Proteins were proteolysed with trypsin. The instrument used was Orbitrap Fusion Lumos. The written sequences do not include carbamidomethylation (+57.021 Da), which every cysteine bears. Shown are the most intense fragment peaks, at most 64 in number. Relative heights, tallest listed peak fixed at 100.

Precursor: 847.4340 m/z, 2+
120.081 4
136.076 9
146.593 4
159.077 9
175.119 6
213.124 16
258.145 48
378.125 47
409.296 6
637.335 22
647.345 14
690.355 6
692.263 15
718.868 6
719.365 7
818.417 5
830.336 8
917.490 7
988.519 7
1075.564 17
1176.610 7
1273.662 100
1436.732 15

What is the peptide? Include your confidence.
SAVYPTSAVQMEAALR
Probability: 99%
Runners-up: none

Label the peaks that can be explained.
1273.662 y12 | 258.145 b3 | 637.335 y12^2 | 1075.564 y10 | 1436.732 y13 | 159.077 b2 | 136.076 Y immonium | 988.519 y9 | 1176.610 y11 | 917.490 y8 | 719.365 y13^2+i | 718.868 y13^2 | 690.355 y6 | 175.119 y1 | 818.417 y7

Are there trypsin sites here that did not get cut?
No missed cleavages.